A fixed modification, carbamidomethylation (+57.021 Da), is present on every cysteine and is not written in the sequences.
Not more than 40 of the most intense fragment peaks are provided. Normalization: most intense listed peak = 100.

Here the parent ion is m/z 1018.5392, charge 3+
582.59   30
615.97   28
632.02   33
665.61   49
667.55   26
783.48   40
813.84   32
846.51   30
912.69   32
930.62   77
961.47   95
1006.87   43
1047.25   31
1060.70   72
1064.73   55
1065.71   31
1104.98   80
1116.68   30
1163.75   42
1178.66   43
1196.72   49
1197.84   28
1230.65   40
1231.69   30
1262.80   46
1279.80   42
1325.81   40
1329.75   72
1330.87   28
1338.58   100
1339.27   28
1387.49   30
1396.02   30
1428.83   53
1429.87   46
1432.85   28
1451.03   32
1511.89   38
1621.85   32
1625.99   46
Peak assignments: 1178.66 is y10, 1279.80 is y11, 1621.85 is y14, 1116.68 is y20^2, 1387.49 is y25^2, 1064.73 is b9, 1163.75 is b10, 582.59 is b10^2, 1262.80 is b11, 632.02 is b11^2, 667.55 is b12^2, 1432.85 is b13, 1065.71 is b9 iso1
Proposed sequence: R(+10.01)IQEVEGLEVVAVNDLTDDDMLAHLLK(+8.01)
Conf.: 0.85
Elemental formula: C119[13C]12H219N29[15N]6O45S
Error: +2.9 ppm
Explained intensity: 27%
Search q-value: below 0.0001
Order taken from the database: R1-I2, Q3-G7, L8-E9, N14-L16, D18-K27

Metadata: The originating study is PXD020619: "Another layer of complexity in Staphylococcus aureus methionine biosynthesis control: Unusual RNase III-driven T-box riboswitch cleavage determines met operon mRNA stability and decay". The biological material was derived from Staphylococcus aureus subsp. aureus str. Newman. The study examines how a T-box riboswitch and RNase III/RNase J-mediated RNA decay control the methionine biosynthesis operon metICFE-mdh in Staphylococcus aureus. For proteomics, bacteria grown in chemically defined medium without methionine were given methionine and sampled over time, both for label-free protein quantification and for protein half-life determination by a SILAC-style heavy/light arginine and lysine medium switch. The digest was prepared with trypsin. The fragmentation method was CID. Fragment masses are of low resolution, good to about 0.5 m/z.